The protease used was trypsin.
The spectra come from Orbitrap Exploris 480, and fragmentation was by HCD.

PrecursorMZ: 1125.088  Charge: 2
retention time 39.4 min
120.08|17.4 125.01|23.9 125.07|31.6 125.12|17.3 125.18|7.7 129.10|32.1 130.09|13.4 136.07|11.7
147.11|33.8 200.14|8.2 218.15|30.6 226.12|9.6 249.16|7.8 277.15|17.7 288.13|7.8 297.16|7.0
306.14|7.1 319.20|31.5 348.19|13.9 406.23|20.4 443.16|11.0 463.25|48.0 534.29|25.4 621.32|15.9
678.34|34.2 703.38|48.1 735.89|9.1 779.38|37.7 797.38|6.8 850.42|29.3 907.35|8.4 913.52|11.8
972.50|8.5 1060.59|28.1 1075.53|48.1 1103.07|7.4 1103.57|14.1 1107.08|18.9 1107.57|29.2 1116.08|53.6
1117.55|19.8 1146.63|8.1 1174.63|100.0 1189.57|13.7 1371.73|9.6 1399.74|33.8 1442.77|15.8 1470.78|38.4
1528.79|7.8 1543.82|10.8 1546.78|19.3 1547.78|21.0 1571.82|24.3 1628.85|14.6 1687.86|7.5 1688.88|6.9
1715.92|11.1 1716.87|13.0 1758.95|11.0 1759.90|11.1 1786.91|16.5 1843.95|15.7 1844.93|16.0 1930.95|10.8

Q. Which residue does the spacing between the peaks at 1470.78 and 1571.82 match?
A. Measured gap 101.04 versus residue mass 101.05: a match to threonine (T).

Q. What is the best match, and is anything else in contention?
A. ASFAGLRPLFNPQATGSAGSTAK (prob. 0.99)

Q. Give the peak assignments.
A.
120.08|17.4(immonium F) 125.01|23.9(n/a) 125.07|31.6(n/a) 125.12|17.3(n/a) 125.18|7.7(n/a) 129.10|32.1(y_1-H2O) 130.09|13.4(y_1-NH3) 136.07|11.7(n/a)
147.11|33.8(y_1) 200.14|8.2(y_2-H2O) 218.15|30.6(y_2) 226.12|9.6(internal-PQ) 249.16|7.8(n/a) 277.15|17.7(n/a) 288.13|7.8(b_3-H2O) 297.16|7.0(internal-PQA)
306.14|7.1(b_3) 319.20|31.5(y_3) 348.19|13.9(n/a) 406.23|20.4(y_4) 443.16|11.0(n/a) 463.25|48.0(y_5) 534.29|25.4(y_6) 621.32|15.9(y_7)
678.34|34.2(y_8) 703.38|48.1(b_7) 735.89|9.1(b_14(2+)) 779.38|37.7(y_9) 797.38|6.8(n/a) 850.42|29.3(y_10) 907.35|8.4(n/a) 913.52|11.8(b_9)
972.50|8.5(y_20(2+)) 1060.59|28.1(b_10) 1075.53|48.1(y_12) 1103.07|7.4(n/a) 1103.57|14.1(n/a) 1107.08|18.9(n/a) 1107.57|29.2(n/a) 1116.08|53.6(precursor-H2O(2+))
1117.55|19.8(n/a) 1146.63|8.1(a_11) 1174.63|100.0(b_11) 1189.57|13.7(y_13) 1371.73|9.6(n/a) 1399.74|33.8(b_13) 1442.77|15.8(n/a) 1470.78|38.4(b_14)
1528.79|7.8(n/a) 1543.82|10.8(n/a) 1546.78|19.3(y_16) 1547.78|21.0(y_16 13C) 1571.82|24.3(b_15) 1628.85|14.6(b_16) 1687.86|7.5(n/a) 1688.88|6.9(n/a)
1715.92|11.1(n/a) 1716.87|13.0(n/a) 1758.95|11.0(n/a) 1759.90|11.1(n/a) 1786.91|16.5(b_18) 1843.95|15.7(b_19) 1844.93|16.0(n/a) 1930.95|10.8(b_20)

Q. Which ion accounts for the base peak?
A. At m/z 1174.63 the ion is b_11, which denotes the first 11 residues (ASFAGLRPLFN), charge 1+.

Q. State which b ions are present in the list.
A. b3, b7, b9, b10, b11, b13, b14, b15, b16, b18, b19 and b20.

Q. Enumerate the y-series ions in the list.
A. y1, y2, y3, y4, y5, y6, y7, y8, y9, y10, y12, y13, y16 and y20.